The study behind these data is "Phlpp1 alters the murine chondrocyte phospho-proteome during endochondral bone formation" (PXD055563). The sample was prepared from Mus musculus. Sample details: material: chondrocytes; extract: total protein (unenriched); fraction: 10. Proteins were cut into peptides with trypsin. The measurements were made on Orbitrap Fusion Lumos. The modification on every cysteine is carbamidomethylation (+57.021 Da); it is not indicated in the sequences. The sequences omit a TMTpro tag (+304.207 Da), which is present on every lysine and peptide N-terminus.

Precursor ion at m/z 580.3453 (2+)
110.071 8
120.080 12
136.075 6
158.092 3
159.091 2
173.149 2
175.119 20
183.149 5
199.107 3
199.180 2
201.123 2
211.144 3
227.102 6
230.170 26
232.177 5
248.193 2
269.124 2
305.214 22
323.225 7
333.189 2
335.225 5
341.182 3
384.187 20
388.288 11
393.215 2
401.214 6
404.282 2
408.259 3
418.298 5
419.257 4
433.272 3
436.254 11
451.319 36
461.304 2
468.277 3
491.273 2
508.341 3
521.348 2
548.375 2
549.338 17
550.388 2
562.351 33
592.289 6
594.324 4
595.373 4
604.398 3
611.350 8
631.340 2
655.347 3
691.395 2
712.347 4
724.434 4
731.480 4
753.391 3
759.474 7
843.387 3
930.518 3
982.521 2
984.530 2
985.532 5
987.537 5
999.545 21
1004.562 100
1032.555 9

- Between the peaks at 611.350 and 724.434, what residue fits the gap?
  Delta = 113.084; match: leucine or isoleucine (L/I) (residue mass 113.084).

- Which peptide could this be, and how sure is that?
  {"MLPLPER": 0.90}

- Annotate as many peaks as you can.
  {"y1 +R": 175.119, "y3 +PE": 401.214, "y5 +PL": 611.350, "y6 +L": 724.434, "b1 +M": 436.254, "b2 +L": 549.338, "b4 +PL": 759.474, "y1-NH3": 158.092, "y3-NH3": 384.187, "y5-NH3": 594.324, "a1": 408.259, "a2": 521.348, "a4": 731.480, "tag ion": 305.214}

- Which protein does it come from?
  Villin-like protein (Vill, Q91YD6), residues 26 to 32.

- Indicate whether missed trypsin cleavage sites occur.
  Zero missed sites.

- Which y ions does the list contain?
  y1, y3, y5 and y6.

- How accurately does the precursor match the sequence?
  m/z calculated: 580.3451. Resulting error: +0.4 ppm.